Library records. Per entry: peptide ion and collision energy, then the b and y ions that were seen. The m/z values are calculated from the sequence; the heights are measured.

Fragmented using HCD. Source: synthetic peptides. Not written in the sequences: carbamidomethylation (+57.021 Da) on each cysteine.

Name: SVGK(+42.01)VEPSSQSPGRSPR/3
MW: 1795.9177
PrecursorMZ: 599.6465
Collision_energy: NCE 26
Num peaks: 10
187.11 10 b2
244.13 1 b3
414.23 12 b4
513.30 4 b5
578.30 49 y11++
642.35 2 b6
642.82 59 y12++
692.35 100 y13++
777.41 7 y14++
805.92 84 y15++

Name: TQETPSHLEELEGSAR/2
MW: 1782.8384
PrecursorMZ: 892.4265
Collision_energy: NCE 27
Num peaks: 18
175.12 14 y1
230.11 43 b2
359.16 21 b3
390.21 14 y4
460.20 29 b4
570.79 7 y10++
614.30 14 y11++
632.34 7 y6
662.83 57 y12++
713.35 43 y13++
761.38 14 y7
777.87 21 y14++
890.42 29 y8
1003.51 21 y9
1140.56 7 y10
1324.65 100 y12
1425.70 7 y13
1554.74 14 y14

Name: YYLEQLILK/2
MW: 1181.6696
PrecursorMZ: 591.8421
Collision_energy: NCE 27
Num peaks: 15
147.11 5 y1
260.20 7 y2
327.13 36 b2
373.28 4 y3
428.78 3 y7++
440.22 3 b3
486.36 3 y4
510.31 4 y8++
569.26 2 b4
614.42 9 y5
743.47 32 y6
810.40 3 b6
856.55 100 y7
923.49 2 b7
1019.61 20 y8

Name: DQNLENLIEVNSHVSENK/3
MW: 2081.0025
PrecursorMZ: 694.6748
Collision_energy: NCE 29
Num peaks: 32
147.11 7 y1
244.09 100 b2
261.16 20 y2
357.18 35 y6++
358.14 43 b3
390.20 4 y3
400.70 1 y7++
457.72 5 y8++
471.22 16 b4
477.23 28 y4
507.25 9 y9++
571.78 16 y10++
576.30 12 y5
600.26 3 b5
628.32 25 y11++
684.86 11 y12++
713.36 10 y6
741.88 19 y13++
800.39 11 y7
803.40 1 b14++
806.40 21 y14++
827.39 4 b7
862.94 8 y15++
911.43 5 b16++
914.43 26 y8
919.97 11 y16++
1013.50 22 y9
1142.54 43 y10
1255.63 20 y11
1368.71 3 y12
1482.75 3 y13
1611.80 2 y14

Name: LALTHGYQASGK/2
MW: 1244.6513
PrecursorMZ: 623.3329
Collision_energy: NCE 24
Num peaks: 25
147.11 7 y1
185.13 26 b2
204.13 18 y2
291.17 17 y3
298.21 19 b3
362.20 13 y4
399.26 23 b4
424.21 33 y8++
474.73 56 y9++
490.26 11 y5
531.27 100 y10++
536.32 27 b5
566.79 47 y11++
593.34 8 b6
653.33 11 y6
710.35 76 y7
756.40 8 b7
847.41 73 y8
884.46 11 b8
948.45 44 y9
955.50 16 b9
1042.53 10 b10
1061.54 16 y10
1099.55 7 b11
1132.57 2 y11

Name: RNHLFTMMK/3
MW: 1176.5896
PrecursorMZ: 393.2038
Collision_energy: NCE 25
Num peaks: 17
147.11 25 y1
204.61 18 b3++
261.15 18 b4++
271.15 8 b2
278.15 15 y2
334.68 13 b5++
385.21 40 b6++
408.21 100 b3
450.73 10 b7++
510.24 32 y4
511.25 7 y8++
521.29 15 b4
657.31 58 y5
668.36 3 b5
769.41 8 b6
770.39 12 y6
900.45 10 b7